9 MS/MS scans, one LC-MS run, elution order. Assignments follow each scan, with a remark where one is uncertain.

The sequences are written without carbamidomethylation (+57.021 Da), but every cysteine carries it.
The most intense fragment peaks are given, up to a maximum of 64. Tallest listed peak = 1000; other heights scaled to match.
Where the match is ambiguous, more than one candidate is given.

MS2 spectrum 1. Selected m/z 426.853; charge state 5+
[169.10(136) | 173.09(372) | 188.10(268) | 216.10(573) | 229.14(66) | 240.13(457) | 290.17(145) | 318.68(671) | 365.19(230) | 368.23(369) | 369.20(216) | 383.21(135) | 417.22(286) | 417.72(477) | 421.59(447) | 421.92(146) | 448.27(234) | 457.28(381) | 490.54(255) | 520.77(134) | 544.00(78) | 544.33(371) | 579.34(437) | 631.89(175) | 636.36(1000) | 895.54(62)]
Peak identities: y5 457.28, y5++ 229.14, y10 895.54, y10++ 448.27, y14++ 631.89, y14+++ 421.59, y18+++ 544.00, b2 +TA 173.09, b9+++ 290.17, internal-PAA 240.13, internal-KPAA 368.23
Likeliest peptide: TAAEKPAAKPAAKPAAAKPAAAK
Confidence in the match: low

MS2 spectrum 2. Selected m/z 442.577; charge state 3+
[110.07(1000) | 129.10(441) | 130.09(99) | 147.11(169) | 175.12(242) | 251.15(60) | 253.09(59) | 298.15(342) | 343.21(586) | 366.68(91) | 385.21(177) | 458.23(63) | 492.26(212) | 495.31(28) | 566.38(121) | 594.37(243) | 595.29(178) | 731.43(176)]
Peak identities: y1 +R 175.12, y3 +PA 343.21, y4 +D 458.23, y5 +H 595.29, y5++ 298.15, y6++ +H 366.68, b5 495.31, b6 +V 594.37, b7 +H 731.43, b9++ +HD 492.26, a6 566.38, internal-HD 253.09, immonium H 110.07
Likeliest peptide: RLPGAVHHDPAR
Confidence in the match: high
Share of listed intensity explained: 78%

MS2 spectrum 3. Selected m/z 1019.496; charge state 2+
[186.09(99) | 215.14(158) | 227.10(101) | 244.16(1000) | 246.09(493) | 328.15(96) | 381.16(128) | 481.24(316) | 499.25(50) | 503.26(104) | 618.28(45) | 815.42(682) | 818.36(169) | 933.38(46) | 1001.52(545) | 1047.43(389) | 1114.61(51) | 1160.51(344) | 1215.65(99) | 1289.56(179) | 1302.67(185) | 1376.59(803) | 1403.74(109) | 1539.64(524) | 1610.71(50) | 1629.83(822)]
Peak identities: y2 +PK 244.16, y8 815.42, y10 +SV 1001.52, y11 +I 1114.61, y12 +T 1215.65, y13 +S 1302.67, y14 +T 1403.74, y16 +PE 1629.83, b3 +GGM 246.09, internal-TI 215.14, internal-PE 227.10, internal-PET 328.15
Likeliest peptide: GGMYPETSTISVSGNDVVPK
Confidence in the match: fairly high
Share of listed intensity explained: 57%

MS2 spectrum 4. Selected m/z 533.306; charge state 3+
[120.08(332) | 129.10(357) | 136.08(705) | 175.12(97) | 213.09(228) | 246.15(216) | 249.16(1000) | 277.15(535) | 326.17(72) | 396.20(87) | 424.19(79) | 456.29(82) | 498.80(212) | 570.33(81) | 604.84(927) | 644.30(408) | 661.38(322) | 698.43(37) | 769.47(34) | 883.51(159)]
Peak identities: y1 +R 175.12, y4 +PAL 456.29, y5 +N 570.33, y6 +K 698.43, y7 +A 769.47, y8 +N 883.51, y9++ +I 498.80, y11++ +PD 604.84, y12++ +L 661.38, b2 +LY 277.15, a2 249.16, internal-PD 213.09, internal-LPD 326.17, immonium Y 136.08
Likeliest peptide: LYLPDINAKNPALR
Confidence in the match: high
Share of listed intensity explained: 75%

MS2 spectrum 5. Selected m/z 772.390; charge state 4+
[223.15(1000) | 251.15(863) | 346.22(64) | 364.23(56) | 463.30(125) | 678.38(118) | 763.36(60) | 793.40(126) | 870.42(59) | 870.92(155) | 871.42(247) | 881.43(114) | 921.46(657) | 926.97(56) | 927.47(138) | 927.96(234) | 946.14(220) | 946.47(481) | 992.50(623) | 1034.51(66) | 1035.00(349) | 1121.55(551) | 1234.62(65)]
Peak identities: y6 678.38, y7 +D 793.40, y9 +GA 921.46, y10 +A 992.50, y11 +E 1121.55, y12 +I 1234.62, y26+++ 946.14, b2 +HI 251.15, b3 +L 364.23, b4 +V 463.30, b8 881.43, b13++ 763.36, b16++ +KAQ 926.97, b3-H2O 346.22, a2 223.15, y26+++ isotope 946.47
Likeliest peptide: HILVSSEDKCNELKAQIEAGADFAEIAK
Confidence in the match: fairly high
Share of listed intensity explained: 81%

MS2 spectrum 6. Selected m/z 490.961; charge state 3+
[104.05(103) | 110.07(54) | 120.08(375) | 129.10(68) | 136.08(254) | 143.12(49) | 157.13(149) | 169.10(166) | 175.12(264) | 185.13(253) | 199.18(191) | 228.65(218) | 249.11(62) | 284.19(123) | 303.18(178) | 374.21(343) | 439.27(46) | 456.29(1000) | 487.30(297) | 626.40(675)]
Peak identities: y1 +R 175.12, y4 +PAL 456.29, y4++ 228.65, y6 +GL 626.40, b2 +LA 185.13, b3 +V 284.19, y4-NH3 439.27, a2 157.13, internal-PA 169.10, immonium Y 136.08
Likeliest peptide: LAVYPSTLGLPALR
Confidence in the match: low
Next best: LAVYPSTIGLPALR (low)
The sequence fits with Ile and with Leu.

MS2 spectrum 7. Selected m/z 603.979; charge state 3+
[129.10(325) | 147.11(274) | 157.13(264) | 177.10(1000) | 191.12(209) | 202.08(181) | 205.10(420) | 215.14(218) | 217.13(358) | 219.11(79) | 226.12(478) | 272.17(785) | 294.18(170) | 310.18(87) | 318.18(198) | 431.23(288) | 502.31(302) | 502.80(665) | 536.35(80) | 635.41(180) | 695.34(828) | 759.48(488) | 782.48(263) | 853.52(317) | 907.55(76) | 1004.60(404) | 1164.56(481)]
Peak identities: y1 +K 147.11, y2 +Y 310.18, y4 +IL 536.35, y5 +V 635.41, y6 +F 782.48, y7 +A 853.52, y1-H2O 129.10, a2 157.13
Likeliest peptide: IAQDEEDGVAFVILYK
Confidence in the match: fairly high
Share of listed intensity explained: 19%

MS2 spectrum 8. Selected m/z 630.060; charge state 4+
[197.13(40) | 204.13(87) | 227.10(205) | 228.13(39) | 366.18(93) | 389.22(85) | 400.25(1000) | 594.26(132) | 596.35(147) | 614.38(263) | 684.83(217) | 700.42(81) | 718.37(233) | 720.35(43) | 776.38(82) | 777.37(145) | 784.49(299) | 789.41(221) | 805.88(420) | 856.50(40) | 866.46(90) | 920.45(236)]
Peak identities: y6++ 389.22, y11++ 684.83, y12++ +A 720.35, y13++ +N 777.37, y14++ +G 805.88, b3 +HEV 366.18, b5 +PM 594.26, b7-H2O 776.38
Likeliest peptide: HEVPMLSLGNAFEEADLREFGR
Confidence in the match: fairly high
Share of listed intensity explained: 29%
Probably co-isolated: AVGMELCPELGITIPVGK (3+), giving y2 204.13, b3 228.13, y4 400.25, y6 614.38, y8 784.49

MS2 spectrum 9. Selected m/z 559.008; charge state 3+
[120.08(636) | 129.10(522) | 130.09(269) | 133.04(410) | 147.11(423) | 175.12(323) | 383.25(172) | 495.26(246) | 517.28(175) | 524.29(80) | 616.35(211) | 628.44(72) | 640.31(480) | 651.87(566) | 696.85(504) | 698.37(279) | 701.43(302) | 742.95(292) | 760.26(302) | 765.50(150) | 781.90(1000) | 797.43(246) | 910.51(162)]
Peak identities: y1 +K 147.11, y6 628.44, y7 +H 765.50, y7++ 383.25, b6 698.37, b7 +V 797.43, b8 +L 910.51, b9++ +H 524.29, b11++ +AL 616.35, b12++ +A 651.87, y1-H2O 129.10, y1-NH3 130.09
Likeliest peptide: ERMPLAVLHALALIK
Confidence in the match: low
Next best: ERMPIAVLHALALIK (low)
The sequence fits with Ile and with Leu.

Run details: The sample is from Pseudomonas putida KT2440. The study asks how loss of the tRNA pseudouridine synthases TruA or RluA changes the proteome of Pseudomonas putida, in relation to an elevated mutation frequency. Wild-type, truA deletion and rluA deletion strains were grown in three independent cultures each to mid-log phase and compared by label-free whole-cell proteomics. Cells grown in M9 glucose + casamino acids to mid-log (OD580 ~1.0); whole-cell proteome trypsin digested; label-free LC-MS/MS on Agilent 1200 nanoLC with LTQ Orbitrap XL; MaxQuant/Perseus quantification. Experimental condition: strain: PaW85 (KT2440 isogenic); material: whole cells; genotype: rluA deletion; medium: M9 glucose + casamino acids; time: mid-log phase. Proteins were subjected to digestion with trypsin. Note that the instrument was LTQ Orbitrap XL.